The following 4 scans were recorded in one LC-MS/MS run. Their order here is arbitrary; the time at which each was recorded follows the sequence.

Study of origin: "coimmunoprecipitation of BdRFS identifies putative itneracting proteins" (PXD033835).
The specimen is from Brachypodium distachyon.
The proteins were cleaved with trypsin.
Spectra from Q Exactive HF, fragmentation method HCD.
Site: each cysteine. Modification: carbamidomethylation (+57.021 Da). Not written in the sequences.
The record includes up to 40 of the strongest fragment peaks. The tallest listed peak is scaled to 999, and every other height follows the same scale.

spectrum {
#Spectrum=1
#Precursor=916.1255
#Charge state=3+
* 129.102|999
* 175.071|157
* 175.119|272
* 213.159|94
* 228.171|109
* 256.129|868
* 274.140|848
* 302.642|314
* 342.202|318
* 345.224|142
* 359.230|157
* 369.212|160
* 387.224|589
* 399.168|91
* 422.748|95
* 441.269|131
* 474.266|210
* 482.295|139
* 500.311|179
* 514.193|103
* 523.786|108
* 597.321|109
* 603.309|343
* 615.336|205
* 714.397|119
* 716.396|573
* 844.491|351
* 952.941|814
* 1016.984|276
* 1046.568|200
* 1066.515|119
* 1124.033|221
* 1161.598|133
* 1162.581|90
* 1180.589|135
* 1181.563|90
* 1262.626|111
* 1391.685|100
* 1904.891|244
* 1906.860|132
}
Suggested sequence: SSVLLDVKPWDDETDMAKLEEAVR (near certain, 99%)
Peak assignments: b3-H2O 256.129 | b3 274.140 | y16(2+) 952.941 | b4 387.224 | y6 716.396 | y7 844.491 | y5 603.309 | internal-LLD 342.202 | y17(2+) 1016.984 | y1 175.119 | y16 1904.891 | y19(2+) 1124.033 | y4 474.266 | b6 615.336 | y9 1046.568 | b5 500.311 | b4-H2O 369.212 | b2 175.071 | a4 359.230 | y3 345.224 | b5-H2O 482.295 | y20(2+) 1180.589 | y10 1161.598 | internal-VLLD 441.269 | b7 714.397 | y18(2+) 1066.515 | y11 1262.626 | b6-H2O 597.321 | internal-VK 228.171 | y9(2+) 523.786 | internal-PWDD 514.193 | y12 1391.685 | y7(2+) 422.748 | internal-VL 213.159 | internal-PWD 399.168
tR = 27.5 min

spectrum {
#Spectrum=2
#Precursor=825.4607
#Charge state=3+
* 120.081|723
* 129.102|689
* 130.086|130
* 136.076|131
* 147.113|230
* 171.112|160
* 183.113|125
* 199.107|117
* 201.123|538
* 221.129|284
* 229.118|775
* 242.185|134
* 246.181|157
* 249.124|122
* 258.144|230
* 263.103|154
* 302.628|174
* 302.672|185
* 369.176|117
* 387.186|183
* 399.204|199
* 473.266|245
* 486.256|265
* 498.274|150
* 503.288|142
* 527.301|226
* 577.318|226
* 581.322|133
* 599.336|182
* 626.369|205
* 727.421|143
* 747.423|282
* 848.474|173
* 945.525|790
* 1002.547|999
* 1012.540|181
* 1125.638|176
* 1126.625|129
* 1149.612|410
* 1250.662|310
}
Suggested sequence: VETGVIKPGMIVTFGPTGLTTEVK (near certain, 99%)
Peak assignments: y10 1002.547 | y9 945.525 | b2 229.118 | Imm-F 120.081 | y1-H2O 129.102 | a2 201.123 | y11 1149.612 | y12 1250.662 | internal-TF-CO 221.129 | y7 747.423 | b5 486.256 | y9(2+) 473.266 | internal-TGV 258.144 | y1 147.113 | y5 577.318 | internal-PGMI 399.204 | b4 387.186 | b6 599.336 | b10 1012.540 | b11 1125.638 | y8 848.474 | internal-GL 171.112 | y2 246.181 | internal-PGMIV 498.274 | internal-IK 242.185 | b6-H2O 581.322 | y1-NH3 130.086 | internal-TF 249.124 | b4-H2O 369.176 | internal-PT 199.107
tR = 27.4 min

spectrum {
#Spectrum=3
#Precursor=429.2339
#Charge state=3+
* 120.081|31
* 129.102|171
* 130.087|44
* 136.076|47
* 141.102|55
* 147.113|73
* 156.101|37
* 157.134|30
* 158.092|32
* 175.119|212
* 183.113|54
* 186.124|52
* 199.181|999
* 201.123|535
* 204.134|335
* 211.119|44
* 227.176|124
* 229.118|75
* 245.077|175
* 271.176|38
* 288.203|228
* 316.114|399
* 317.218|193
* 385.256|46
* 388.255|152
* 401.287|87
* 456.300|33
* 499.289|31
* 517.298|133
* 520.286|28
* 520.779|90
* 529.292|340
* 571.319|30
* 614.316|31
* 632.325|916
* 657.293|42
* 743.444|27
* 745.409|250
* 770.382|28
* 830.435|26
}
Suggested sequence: DLAREGNEIIR (near certain, 99%)
Peak assignments: a2 201.123 | y9(2+) 529.292 | y2 288.203 | y1 175.119 | y9-NH3(2+) 520.779 | y3 401.287 | b2 229.118 | y2-NH3 271.176 | y1-NH3 158.092 | y9-H2O(2+) 520.286 | y7 830.435
Likely interfering peptide: LIDEALGK/2 at m/z 429.75, with y1 147.113 | y2 204.134 | b2 227.176 | y3 317.218 | y4 388.255 | y5 517.298 | y6 632.325 | y7 745.409
tR = 10.7 min

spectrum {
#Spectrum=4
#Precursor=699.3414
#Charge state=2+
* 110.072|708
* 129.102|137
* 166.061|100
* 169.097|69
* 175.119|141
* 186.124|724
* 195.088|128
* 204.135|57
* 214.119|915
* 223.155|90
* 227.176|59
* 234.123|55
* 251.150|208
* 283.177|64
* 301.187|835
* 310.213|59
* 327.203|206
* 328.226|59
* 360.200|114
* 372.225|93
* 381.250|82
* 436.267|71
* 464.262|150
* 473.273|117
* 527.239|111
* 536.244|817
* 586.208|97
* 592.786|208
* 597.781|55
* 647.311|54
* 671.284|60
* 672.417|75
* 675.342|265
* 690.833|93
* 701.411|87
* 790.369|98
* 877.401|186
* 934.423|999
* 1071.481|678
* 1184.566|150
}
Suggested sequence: NVIHGSDSVENAR (near certain, 99%)
Peak assignments: y9 934.423 | b2 214.119 | y10(2+) 536.244 | a2 186.124 | Imm-H 110.072 | y10 1071.481 | y6 675.342 | y11(2+) 592.786 | internal-IH 251.150 | b3 327.203 | y8 877.401 | b4 464.262 | y11 1184.566 | y1 175.119 | internal-HG 195.088 | y3 360.200 | y10-H2O(2+) 527.239 | y7 790.369 | parent-NH3(2+) 690.833 | internal-IH-CO 223.155 | a4 436.267
tR = 5.9 min